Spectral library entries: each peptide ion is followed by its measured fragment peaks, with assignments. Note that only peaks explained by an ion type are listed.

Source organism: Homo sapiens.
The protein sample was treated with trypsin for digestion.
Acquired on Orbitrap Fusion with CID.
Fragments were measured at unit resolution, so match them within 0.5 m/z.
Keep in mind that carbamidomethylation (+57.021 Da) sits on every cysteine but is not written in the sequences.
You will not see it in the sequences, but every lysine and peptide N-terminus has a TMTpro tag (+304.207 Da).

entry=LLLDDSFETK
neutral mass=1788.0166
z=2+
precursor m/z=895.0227
418.31/48 "b1"
451.30/32 "y1"
531.37/40 "b2"
552.39/42 "y2"
644.53/45 "b3"
681.58/18 "y3"
759.50/79 "b4"
760.49/44 "b4 isotope"
846.53/21 "a5"
874.53/100 "b5"
875.55/44 "b5 isotope"
886.14/80 "p-18^2+"
915.62/63 "y5"
1030.66/84 "y6"
1031.62/39 "y6 isotope"
1090.58/17 "b7-18"
1145.64/31 "y7"
1146.56/27 "y7 isotope"
1237.71/43 "b8"
1238.65/29 "b8 isotope"
1258.75/43 "y8"
1259.77/28 "y8 isotope"
1371.82/41 "y9"
1372.79/37 "y9 isotope"
Match confidence: 99%

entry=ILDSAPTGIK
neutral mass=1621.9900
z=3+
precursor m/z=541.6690
282.79/2 "y2^2+"
401.37/57 "y5-18^2+"
410.37/87 "y5^2+"
451.31/76 "y1"
452.29/14 "y1 isotope"
489.32/2 "y7^2+"
501.99/15 "b7^2+"
521.48/44 "b8-18^2+"
530.50/18 "b8^2+"
535.73/35 "p-18^3+"
564.41/18 "y2"
565.37/3 "y2 isotope"
578.00/27 "b9-18^2+"
587.02/100 "b9^2+"
621.48/8 "y3"
622.48/2 "y3 isotope"
722.48/3 "y4"
733.46/3 "b4"
804.50/48 "b5"
805.44/22 "b5 isotope"
819.55/4 "y5"
1059.61/4 "b8"
Match confidence: 99%

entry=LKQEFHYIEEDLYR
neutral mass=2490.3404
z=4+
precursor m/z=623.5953
451.33/100 "y3"
452.26/10 "y3 isotope"
519.13/46 "b7^3+"
554.43/44 "b4^2+"
566.39/16 "y4"
628.08/23 "b5^2+"
696.49/16 "b6^2+"
777.92/8 "b7^2+"
824.40/17 "y6"
825.39/8 "y6 isotope"
937.48/16 "y7"
938.43/12 "y7 isotope"
1100.60/11 "y8"
1101.55/9 "y8 isotope"
Match confidence: 99%